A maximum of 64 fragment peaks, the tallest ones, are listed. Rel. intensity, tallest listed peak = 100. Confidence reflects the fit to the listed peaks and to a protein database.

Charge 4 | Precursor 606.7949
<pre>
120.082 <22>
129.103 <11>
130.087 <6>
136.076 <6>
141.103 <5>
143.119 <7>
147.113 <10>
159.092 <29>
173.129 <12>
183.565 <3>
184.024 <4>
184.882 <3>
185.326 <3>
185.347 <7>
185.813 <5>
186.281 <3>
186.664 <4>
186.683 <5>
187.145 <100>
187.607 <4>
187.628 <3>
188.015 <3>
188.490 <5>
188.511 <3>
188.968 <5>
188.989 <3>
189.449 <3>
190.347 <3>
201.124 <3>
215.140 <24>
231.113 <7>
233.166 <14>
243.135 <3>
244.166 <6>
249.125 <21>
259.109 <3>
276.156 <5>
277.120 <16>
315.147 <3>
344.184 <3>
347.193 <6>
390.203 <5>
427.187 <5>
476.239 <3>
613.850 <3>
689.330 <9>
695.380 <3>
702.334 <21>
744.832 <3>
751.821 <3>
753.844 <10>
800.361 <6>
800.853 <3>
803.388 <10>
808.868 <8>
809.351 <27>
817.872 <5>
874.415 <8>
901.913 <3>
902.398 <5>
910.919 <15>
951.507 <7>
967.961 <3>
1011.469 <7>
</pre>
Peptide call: TLEFLWQEGHTAHATPEEAEK, 99%
Elemental formula: C108H158N28O36
Mass error: +4.6 ppm
Intensity explained: 72%
Bonds covered: 14 of 20
Measured neutral mass: 2423.150 Da
Order taken from the database: T1-L2, F4-L5, G9-A12, P16-E17
Explained peaks:
ion	m/z
immonium F	120.082
y1-H2O	129.103
y1-NH3	130.087
y1	147.113
immonium W	159.092
a2	187.145
b2	215.140
LE internal	243.135
EF-CO internal	249.125
EF-H2O internal	259.109
y2	276.156
EF internal	277.120
WQ internal	315.147
b3	344.184
y3	347.193
LEF internal	390.203
PEEA internal	427.187
y4	476.239
y13 2+	689.330
y6	702.334
y14-H2O 2+	744.832
y14 2+	753.844
y7	803.388
y15-H2O 2+	808.868
y15-NH3 2+	809.351
y15 2+	817.872
y8	874.415
b16-NH3 2+	901.913
y16-NH3 2+	902.398
y16 2+	910.919
y9	1011.469

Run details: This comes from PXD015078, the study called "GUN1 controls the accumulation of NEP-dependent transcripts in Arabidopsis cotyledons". Sampled organism(s): Arabidopsis thaliana. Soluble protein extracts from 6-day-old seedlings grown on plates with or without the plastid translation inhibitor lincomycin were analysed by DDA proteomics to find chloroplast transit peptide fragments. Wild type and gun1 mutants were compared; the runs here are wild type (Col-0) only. Recorded for this sample: strain: Col-0; genotype: wild type; material: seedlings (cotyledons); treatment: none (no lincomycin); time: 6 days after sowing; extract: soluble protein fraction. The enzyme used for digestion was trypsin. Mass spectrometer: Q Exactive.